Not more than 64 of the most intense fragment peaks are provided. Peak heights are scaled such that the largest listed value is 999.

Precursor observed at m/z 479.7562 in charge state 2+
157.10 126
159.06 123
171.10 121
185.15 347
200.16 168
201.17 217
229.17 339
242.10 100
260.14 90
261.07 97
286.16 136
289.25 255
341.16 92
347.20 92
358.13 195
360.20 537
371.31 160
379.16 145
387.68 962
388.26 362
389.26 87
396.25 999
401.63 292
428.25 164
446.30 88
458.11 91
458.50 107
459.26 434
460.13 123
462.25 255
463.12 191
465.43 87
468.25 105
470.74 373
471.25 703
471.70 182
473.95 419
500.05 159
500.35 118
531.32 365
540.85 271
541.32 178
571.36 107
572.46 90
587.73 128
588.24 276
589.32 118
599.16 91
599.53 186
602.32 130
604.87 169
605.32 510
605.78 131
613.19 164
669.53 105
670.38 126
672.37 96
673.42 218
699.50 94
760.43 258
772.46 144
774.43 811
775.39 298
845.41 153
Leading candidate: IAWEVANR
Confidence: 99%
Modified residues: none
Elemental formula: C43H67N13O12
Calculated monoisotopic mass: 957.5032 Da
Error: -5.6 ppm
Matched intensity: 38%
Bond coverage: 6 of 7
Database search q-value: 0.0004
Source protein: Dynein-1, subspecies f (AB1Y20_002408, A0AB34JBM8)
Residues: 589-596
Taxon: Prymnesium parvum
Measured neutral mass: 957.498 Da
Fragment ions: 157.10 y1-H2O or a2; 159.06 immonium W; 185.15 b2; 289.25 y2; 360.20 y3; 371.31 b3; 387.68 y6²⁺; 459.26 y4; 460.13 y4 isotope; 471.25 precursor-H2O²⁺; 500.35 b4; 588.24 y5; 589.32 y5 isotope; 670.38 b6; 774.43 y6; 775.39 y6 isotope; 845.41 y7

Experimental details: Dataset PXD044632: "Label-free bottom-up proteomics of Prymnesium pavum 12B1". Organism: Prymnesium parvum. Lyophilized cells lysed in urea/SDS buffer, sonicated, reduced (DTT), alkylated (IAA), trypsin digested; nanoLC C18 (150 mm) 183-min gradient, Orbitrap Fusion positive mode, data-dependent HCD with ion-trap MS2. Experimental condition: strain: 12B1; material: lyophilized cell pellet; extract: tryptic peptides (urea/SDS lysate). Digestion protease: trypsin. Instrument = Orbitrap Fusion; fragmentation = CID. Fragments were measured at unit resolution, so match them within 0.5 m/z.